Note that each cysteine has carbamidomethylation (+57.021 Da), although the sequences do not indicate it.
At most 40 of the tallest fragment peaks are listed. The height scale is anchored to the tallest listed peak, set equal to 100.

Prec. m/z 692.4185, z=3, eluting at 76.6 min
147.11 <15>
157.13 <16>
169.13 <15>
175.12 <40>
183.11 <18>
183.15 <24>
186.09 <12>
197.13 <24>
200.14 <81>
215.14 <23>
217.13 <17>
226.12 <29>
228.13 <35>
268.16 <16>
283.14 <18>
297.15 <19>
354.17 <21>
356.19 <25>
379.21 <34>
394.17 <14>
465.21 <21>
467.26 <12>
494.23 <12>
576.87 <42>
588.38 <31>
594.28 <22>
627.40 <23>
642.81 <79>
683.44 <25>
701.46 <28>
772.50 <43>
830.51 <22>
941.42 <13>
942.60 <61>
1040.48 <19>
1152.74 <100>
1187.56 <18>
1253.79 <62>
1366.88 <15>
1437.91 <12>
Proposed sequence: NLQGPQAITPIGIAITALKR
Confidence in the match: 99%
PTMs: none
Formula: C93H163N27O26
Monoisotopic mass: 2074.2263 Da
Error: +3.6 ppm
Matched intensity: 66%
Cleavages seen: 11 of 19
Precursor neutral mass: 2074.234 Da
Order taken from the database: N1-L2, G4-Q6, P10-I11, G12-I13, T16-K19
Annotation:
175.12: y1
186.09: int(QG)
197.13: int(IT-H2O)
200.14: a2
215.14: int(IT)
226.12: int(PQ)
228.13: b2
268.16: int(PIG)
283.14: int(QGP)
297.15: int(PQA)
354.17: int(GPQA)
356.19: b3
576.87: y11++
588.38: y5
627.40: y12++
701.46: y6
772.50: y7
942.60: y9
1152.74: y11
1253.79: y12
1366.88: y13
1437.91: y14

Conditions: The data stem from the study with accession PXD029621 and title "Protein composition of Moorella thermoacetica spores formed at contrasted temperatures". Taxon: Moorella thermoacetica ATCC 39073. Proteolytic enzyme: trypsin. Measured on Exactive Plus (HCD).